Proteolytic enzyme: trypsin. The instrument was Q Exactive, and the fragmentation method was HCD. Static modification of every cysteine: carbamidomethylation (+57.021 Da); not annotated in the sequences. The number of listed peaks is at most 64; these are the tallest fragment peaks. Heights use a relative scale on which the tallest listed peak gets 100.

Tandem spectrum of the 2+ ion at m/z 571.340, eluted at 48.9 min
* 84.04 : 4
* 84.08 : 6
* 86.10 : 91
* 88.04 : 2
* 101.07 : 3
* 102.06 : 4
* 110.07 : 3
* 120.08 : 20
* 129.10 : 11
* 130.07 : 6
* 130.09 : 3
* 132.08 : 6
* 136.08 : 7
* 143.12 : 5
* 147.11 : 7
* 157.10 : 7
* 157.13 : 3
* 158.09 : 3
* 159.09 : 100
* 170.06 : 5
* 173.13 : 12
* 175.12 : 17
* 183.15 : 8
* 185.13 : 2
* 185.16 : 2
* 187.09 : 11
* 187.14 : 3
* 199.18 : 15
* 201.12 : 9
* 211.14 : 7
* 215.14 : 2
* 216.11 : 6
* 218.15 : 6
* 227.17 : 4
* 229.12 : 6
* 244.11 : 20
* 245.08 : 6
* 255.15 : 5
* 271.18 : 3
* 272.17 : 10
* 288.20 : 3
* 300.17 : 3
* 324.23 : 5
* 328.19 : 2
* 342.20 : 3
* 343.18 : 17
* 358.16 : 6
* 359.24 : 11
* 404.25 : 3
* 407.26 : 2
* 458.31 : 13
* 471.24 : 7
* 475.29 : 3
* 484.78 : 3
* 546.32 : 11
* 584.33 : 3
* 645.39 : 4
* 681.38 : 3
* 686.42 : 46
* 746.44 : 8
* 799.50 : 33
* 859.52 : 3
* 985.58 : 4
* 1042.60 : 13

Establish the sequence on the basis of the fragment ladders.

The precursor's neutral mass is 1140.665 Da, given m/z 571.340 and charge 2+.

y ladder, starting at 19.018 for water plus a proton, read from the C-terminus:
y1 175.12: +156.10 = R
y2 288.20: +113.08 = L/I
y3 359.24: +71.04 = A
y4 458.31: +99.07 = V
y6 686.42: +228.11 = possibly D + L/I, or E + V, or M + P (order not shown)
y7 799.50: +113.08 = L/I
y8 985.58: +186.08 = W
y9 1042.60: +57.02 = G
From the last y ion to the whole peptide (MH+): 99.07 = V

Starting from a proton (1.007), the b series reads from the N-terminus:
b? 157.10: +156.09 = possibly R, or G + V (order not shown)
b? 343.18: +186.08 = W

That gives VGWL[228.11]VALR; these steps do not settle the rest. Leu and Ile weigh the same, so both are written L.

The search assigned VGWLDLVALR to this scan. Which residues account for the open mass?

228.11: DL, 228.111 by calculation
Total: 1140.666 Da calculated, 1140.665 Da from the precursor.

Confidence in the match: near certain, 99%
Peaks accounted for:
immonium L/I	86.10
immonium D	88.04
a(2)	129.10
b(2)	157.10
internal AL-CO	157.13
y(1)-NH3	158.09
immonium W	159.09
y(1)	175.12
internal AL	185.13
internal LD-CO	201.12
internal GW-CO	216.11
internal LD	229.12
internal GW	244.11
y(2)-NH3	271.18
internal WL-CO	272.17
y(2)	288.20
internal WL	300.17
internal DLV	328.19
internal LDL	342.20
b(3)	343.18
y(3)	359.24
y(4)	458.31
y(8)-NH3²⁺	484.78
y(6)	686.42
y(7)	799.50
y(8)	985.58
y(9)	1042.60